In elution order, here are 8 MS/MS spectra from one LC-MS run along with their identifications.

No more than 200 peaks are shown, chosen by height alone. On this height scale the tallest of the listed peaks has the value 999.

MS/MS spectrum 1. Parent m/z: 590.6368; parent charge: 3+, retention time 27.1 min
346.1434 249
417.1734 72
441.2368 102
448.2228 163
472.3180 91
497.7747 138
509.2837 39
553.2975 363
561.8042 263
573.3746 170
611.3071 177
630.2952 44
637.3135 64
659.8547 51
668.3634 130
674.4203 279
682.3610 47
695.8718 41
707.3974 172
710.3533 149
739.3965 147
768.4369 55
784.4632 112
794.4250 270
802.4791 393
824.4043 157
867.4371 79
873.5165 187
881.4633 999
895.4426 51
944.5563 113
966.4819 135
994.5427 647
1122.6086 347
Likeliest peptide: EYAANVQLSSGARPVHA - 90%
Molecular formula: C76H120N24O25 | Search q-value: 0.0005
Interpreted peaks: 346.1434 b3-H2O+, 417.1734 b4-H2O+, 441.2368 y9++, 497.7747 y10++, 553.2975 y11-NH3++, 561.8042 y11++, 630.2952 b6-H2O+, 659.8547 y13-NH3++, 668.3634 y13++, 707.3974 y7+, 739.3965 y15++, 794.4250 y8+, 881.4633 y9+, 994.5427 y10+, 1122.6086 y11+

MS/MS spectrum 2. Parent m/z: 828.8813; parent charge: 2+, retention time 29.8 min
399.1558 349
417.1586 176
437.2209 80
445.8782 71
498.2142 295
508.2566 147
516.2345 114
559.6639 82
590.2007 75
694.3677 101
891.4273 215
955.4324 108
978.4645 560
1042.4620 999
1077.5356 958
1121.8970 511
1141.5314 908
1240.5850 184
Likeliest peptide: ADETVVSNM[Oxidation]SVAFDR - 90%
Molecular formula: C68H109N19O27S | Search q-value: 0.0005
Interpreted peaks: 399.1558 b4-H2O+, 417.1586 b4+, 437.2209 y3+, 498.2142 b5-H2O+, 508.2566 y4+, 516.2345 b5+, 891.4273 y8-CH4SO+, 955.4324 y8+, 978.4645 y9-CH4SO+, 1042.4620 y9+, 1077.5356 y10-CH4SO+, 1141.5314 y10+, 1240.5850 y11+

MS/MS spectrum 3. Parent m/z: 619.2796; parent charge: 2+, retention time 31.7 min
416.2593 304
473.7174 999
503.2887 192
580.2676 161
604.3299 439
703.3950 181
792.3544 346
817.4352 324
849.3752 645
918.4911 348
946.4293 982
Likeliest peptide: SGFPGPDEEFR - 90%
Molecular formula: C55H76N14O19 | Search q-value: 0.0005
Interpreted peaks: 473.7174 y8++, 580.2676 y4+, 792.3544 y6+, 849.3752 y7+, 946.4293 y8+

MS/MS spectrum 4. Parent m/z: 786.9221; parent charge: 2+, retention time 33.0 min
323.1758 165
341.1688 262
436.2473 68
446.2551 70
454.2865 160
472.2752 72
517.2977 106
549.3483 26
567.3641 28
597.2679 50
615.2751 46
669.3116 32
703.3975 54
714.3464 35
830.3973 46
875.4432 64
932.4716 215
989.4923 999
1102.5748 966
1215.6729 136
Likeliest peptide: VEKNLGGGGDGGGIKSK - 90%
Molecular formula: C65H113N21O24 | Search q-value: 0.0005
Interpreted peaks: 875.4432 y10+, 932.4716 y11+, 989.4923 y12+, 1102.5748 y13+

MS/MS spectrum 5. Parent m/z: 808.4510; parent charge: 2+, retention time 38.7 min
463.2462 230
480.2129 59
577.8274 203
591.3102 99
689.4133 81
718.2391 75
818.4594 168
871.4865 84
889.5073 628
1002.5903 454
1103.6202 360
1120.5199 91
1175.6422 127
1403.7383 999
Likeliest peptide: VLGNETIAELLTTNK - 99%
Molecular formula: C70H122N18O25 | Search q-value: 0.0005
Interpreted peaks: 463.2462 y4+, 689.4133 y6+, 818.4594 y7+, 871.4865 y8-H2O+, 889.5073 y8+, 1002.5903 y9+, 1103.6202 y10+, 1403.7383 y13+

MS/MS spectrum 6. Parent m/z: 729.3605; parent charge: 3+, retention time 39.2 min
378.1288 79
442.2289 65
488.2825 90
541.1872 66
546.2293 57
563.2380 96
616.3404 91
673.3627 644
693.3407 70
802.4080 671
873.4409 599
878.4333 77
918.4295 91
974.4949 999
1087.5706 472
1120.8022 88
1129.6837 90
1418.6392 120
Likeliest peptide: SATISVDDFYLTAEGQAELR - 90%
Molecular formula: C95H148N24O35 | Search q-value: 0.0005
Interpreted peaks: 378.1288 DDF internal, 442.2289 b5-H2O+, 488.2825 y4+, 616.3404 y5+, 673.3627 y6+, 802.4080 y7+, 873.4409 y8+, 974.4949 y9+, 1087.5706 y10+

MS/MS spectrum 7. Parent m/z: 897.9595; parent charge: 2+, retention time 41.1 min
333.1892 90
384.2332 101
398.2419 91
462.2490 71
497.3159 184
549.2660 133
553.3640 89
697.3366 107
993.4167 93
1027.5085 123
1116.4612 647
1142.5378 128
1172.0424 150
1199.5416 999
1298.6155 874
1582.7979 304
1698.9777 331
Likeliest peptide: IVANVVGDVTMFSEWK - 90%
Molecular formula: C82H127N19O24S | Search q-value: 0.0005
Interpreted peaks: 333.1892 y2+, 398.2419 b4+, 497.3159 b5+, 549.2660 y4+, 1027.5085 y8+, 1142.5378 y9+, 1199.5416 y10+, 1298.6155 y11+

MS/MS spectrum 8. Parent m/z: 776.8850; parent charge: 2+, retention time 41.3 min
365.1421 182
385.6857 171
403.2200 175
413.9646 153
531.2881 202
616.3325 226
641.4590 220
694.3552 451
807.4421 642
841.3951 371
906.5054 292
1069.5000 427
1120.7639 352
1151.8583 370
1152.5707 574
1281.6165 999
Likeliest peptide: SALEDMVLYNLER - 99%
Molecular formula: C67H109N17O23S | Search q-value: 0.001
Interpreted peaks: 531.2881 y4+, 694.3552 y5+, 807.4421 y6+, 906.5054 y7+, 1152.5707 y9+, 1281.6165 y10+

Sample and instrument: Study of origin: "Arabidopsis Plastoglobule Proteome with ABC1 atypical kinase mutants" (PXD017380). Sample origin: Arabidopsis thaliana. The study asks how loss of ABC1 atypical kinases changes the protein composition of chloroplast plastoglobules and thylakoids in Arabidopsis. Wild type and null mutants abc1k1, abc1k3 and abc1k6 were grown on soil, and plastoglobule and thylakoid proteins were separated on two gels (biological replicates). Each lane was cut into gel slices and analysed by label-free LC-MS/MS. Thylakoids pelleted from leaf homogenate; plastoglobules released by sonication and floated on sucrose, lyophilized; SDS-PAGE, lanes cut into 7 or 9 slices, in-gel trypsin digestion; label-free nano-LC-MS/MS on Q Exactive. Sample details: strain: Col-0; time: 2.5 weeks growth; medium: soil, 16 hour photoperiod. Enzyme used for proteolysis: trypsin. The instrument was Q Exactive.